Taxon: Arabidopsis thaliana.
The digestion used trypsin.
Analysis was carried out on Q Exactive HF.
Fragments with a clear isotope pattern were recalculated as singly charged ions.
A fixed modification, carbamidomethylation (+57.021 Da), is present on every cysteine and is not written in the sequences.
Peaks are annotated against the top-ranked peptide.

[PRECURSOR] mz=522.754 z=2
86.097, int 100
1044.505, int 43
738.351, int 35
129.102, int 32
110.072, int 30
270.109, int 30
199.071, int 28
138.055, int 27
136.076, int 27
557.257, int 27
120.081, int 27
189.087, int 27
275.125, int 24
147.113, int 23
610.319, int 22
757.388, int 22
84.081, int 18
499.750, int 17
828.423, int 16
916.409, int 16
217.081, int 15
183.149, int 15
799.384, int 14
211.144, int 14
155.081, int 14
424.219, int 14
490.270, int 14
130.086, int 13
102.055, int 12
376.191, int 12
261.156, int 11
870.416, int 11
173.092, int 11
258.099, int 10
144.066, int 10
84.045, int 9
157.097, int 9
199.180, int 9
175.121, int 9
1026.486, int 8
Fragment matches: y1 = 147.113; y2 = 261.156; y3 = 424.219; y5 = 610.319; y6 = 757.388; y7 = 828.423; b2 = 217.081; y1-H2O = 129.102; y1-NH3 = 130.086; b2-H2O = 199.071; b3-H2O = 270.109; a2 = 189.087; p = 1044.505; imm(K-NH3) = 84.081; imm(F) = 120.081; imm(Y) = 136.076
Best hit: DTAFSVYNK (0.99)
Molecular formula: C47H69N11O16
Theoretical neutral mass: 1043.4924 Da
Share of listed intensity explained: 44%
Backbone bonds with an ion: 6 of 8
Measured neutral mass: 1043.493 Da
Residues whose order the peaks leave open: D1-T2, S5-V6